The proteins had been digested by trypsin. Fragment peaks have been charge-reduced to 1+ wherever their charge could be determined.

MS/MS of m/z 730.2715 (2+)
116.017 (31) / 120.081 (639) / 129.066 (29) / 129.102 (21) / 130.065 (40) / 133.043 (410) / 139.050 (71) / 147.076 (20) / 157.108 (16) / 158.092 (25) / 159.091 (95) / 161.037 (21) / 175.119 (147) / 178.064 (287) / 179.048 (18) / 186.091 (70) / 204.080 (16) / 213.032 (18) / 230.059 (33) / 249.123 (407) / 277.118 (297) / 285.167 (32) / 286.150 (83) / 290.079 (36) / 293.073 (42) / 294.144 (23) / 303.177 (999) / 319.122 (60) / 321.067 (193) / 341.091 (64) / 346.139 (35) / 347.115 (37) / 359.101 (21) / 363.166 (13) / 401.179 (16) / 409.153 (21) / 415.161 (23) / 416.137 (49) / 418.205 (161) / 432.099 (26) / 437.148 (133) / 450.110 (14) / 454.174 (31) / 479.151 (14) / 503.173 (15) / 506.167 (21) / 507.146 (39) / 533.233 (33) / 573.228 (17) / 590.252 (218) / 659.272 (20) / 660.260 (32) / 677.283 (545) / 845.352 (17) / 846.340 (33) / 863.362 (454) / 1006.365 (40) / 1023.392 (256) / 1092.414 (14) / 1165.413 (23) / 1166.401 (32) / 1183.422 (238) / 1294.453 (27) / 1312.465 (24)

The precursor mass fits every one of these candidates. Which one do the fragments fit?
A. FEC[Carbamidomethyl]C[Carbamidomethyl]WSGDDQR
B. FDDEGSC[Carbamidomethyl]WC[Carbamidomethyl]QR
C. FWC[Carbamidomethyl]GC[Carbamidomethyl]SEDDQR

The answer is FEC[Carbamidomethyl]C[Carbamidomethyl]WSGDDQR, option A. Matched b and y ions by option: 12 for A, 3 for B and 5 for C.

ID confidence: 0.99
Matched peaks: y1 +R = 175.12, y2 +Q = 303.18, y3 +D = 418.21, y4 +D = 533.23, y5 +G = 590.25, y6 +S = 677.28, y7 +W = 863.36, y8 +C[Carbamidomethyl] = 1023.39, y9 +C[Carbamidomethyl] = 1183.42, y10 +E = 1312.47, b2 +FE = 277.12, b3 +C[Carbamidomethyl] = 437.15, y1-H2O = 157.11, y1-NH3 = 158.09, y2-H2O = 285.17, y2-NH3 = 286.15, y3-NH3 = 401.18, y5-NH3 = 573.23, y6-H2O = 659.27, y6-NH3 = 660.26, y7-H2O = 845.35, y7-NH3 = 846.34, y8-NH3 = 1006.37, y9-H2O = 1165.41, y9-NH3 = 1166.40, y10-H2O = 1294.45, a2 = 249.12, a3 = 409.15, internal-EC[Carbamidomethyl] = 290.08, internal-C[Carbamidomethyl]C[Carbamidomethyl]-CO = 293.07, internal-C[Carbamidomethyl]W-CO = 319.12, internal-C[Carbamidomethyl]C[Carbamidomethyl] = 321.07, internal-C[Carbamidomethyl]W = 347.12, internal-GDDQ = 416.14, internal-EC[Carbamidomethyl]C[Carbamidomethyl]-H2O = 432.10, internal-EC[Carbamidomethyl]C[Carbamidomethyl] = 450.11, internal-C[Carbamidomethyl]C[Carbamidomethyl]W = 507.15, F immonium = 120.08, C(cam) immonium = 133.04, W immonium = 159.09